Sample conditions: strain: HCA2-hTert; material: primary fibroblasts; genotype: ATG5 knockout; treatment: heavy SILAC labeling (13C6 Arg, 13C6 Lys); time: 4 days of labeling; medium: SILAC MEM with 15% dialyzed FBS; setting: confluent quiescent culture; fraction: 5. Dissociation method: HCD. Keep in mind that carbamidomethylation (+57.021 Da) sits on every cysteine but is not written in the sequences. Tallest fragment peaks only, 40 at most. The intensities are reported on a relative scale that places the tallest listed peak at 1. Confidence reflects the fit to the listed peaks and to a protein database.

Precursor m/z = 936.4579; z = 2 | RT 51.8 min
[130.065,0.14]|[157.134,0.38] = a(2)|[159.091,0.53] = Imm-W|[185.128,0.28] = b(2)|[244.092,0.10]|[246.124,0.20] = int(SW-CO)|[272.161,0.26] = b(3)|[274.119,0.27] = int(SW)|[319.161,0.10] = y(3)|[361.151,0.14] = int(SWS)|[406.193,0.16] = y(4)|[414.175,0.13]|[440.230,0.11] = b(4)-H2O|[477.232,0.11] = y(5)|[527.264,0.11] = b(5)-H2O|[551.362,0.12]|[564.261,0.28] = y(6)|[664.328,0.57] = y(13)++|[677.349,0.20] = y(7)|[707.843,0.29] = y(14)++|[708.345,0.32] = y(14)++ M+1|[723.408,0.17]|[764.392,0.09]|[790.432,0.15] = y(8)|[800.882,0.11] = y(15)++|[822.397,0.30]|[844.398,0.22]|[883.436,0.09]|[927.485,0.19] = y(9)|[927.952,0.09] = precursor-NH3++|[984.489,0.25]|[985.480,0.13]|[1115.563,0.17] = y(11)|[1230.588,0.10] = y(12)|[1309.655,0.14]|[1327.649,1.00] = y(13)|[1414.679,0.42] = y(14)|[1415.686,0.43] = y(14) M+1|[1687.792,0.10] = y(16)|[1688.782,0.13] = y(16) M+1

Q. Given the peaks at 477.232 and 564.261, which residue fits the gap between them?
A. gap=87.029; residue=serine (S); residue mass=87.032

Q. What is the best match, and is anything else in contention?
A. AISWSPDSTHLLSASGDK (almost certain)

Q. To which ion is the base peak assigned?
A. The peak at m/z 1327.649 is the ion y(13), which here means the last 13 residues (PDSTHLLSASGDK), charge 1+.

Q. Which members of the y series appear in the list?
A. y3, y4, y5, y6, y7, y8, y9, y11, y12, y13, y14, y15 and y16.

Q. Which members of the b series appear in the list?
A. b2 and b3.